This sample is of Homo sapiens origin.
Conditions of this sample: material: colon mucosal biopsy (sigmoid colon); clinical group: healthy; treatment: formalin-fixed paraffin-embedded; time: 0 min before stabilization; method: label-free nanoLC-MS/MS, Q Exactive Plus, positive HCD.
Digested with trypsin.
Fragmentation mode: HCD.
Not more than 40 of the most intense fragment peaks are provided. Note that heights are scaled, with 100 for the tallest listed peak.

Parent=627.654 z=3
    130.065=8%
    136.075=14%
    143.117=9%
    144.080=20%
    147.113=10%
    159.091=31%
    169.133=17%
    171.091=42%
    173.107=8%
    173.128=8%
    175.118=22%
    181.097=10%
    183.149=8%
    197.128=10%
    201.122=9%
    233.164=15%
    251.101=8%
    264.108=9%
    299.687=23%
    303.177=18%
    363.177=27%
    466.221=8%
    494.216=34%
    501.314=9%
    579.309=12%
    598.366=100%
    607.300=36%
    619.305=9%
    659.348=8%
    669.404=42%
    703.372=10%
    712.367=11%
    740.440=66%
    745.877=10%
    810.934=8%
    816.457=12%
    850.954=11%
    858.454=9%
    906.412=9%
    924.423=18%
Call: [+43.0058]-HNVMISTEWAAPNVLR
Assignment confidence: good, 90%
Close rivals: none
Molecular formula: C82H129N25O24S
Explained intensity: 45%
Cleavages seen: 6 of 15
Observed mass: 1879.940 Da
Fragment ions: y5+ (598.37), y7+ (740.44), y6+ (669.40), imm(W) (159.09), b6++ (363.18), y5++ (299.69), y1+ (175.12), internal-IS (201.12), y4+ (501.31), internal-IS-CO (173.13)